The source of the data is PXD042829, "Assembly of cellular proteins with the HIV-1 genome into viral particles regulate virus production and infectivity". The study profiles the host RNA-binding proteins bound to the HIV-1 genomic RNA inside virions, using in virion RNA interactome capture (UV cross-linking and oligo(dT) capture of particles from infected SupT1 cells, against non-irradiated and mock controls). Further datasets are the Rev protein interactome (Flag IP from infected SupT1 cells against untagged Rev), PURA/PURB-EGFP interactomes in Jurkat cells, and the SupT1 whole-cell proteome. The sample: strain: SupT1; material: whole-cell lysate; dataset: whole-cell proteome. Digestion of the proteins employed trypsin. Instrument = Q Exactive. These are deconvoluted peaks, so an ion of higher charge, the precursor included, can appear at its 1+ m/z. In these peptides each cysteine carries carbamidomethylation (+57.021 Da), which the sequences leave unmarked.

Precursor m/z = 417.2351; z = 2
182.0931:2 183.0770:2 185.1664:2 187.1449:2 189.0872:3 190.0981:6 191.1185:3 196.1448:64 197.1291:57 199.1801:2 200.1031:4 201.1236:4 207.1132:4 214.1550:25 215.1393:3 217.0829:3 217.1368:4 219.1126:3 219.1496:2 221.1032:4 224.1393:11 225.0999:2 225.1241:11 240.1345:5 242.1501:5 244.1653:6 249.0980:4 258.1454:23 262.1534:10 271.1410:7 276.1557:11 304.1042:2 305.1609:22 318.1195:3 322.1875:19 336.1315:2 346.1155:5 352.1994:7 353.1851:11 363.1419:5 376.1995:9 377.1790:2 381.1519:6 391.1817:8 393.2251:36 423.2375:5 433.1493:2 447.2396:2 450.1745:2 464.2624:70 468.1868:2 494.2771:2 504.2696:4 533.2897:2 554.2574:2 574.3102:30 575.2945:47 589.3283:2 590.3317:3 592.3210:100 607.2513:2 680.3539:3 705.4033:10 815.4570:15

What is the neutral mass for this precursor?
832.456 Da; that is (m/z − 1.00728) times 2.

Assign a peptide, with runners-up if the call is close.
QIQAAFR
Match confidence: 0.98
Other possibilities: none in contention

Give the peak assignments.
[(322.1875, "y2"), (393.2251, "y3"), (464.2624, "y4"), (592.3210, "y5"), (705.4033, "y6"), (242.1501, "b2"), (305.1609, "y2-NH3"), (376.1995, "y3-NH3"), (447.2396, "y4-NH3"), (575.2945, "y5-NH3"), (224.1393, "b2-H2O"), (225.1241, "b2-NH3"), (352.1994, "b3-H2O"), (353.1851, "b3-NH3"), (423.2375, "b4-H2O"), (494.2771, "b5-H2O"), (214.1550, "a2"), (191.1185, "internal AF-CO"), (200.1031, "internal QA"), (219.1126, "internal AF"), (271.1410, "internal QAA")]

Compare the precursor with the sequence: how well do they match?
Calculation gives m/z 417.2350, hence an error of +0.1 ppm.

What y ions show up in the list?
y2, y3, y4, y5 and y6.

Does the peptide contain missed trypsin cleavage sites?
Count: 0.

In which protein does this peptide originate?
Small ribosomal subunit protein uS2 (RPSA, P08865), residues 111 to 117; it is shared, with other genes numbering 1.